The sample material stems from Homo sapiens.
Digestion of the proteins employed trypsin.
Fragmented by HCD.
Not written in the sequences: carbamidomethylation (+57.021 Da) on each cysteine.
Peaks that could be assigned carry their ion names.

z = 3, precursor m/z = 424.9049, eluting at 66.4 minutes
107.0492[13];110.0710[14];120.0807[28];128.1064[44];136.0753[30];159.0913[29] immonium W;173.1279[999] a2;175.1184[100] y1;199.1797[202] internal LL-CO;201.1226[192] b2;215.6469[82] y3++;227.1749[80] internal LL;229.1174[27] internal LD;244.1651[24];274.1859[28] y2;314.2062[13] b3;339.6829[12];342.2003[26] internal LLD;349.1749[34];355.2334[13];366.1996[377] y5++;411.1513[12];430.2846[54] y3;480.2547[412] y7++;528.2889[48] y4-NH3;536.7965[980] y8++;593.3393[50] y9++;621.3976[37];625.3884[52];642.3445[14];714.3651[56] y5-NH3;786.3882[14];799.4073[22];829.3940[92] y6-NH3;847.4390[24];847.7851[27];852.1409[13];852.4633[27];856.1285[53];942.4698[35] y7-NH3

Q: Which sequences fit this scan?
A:
1) SLLLDWDRVR	99%

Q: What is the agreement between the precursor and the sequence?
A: Theoretical m/z 424.9068; mass error -4.5 ppm.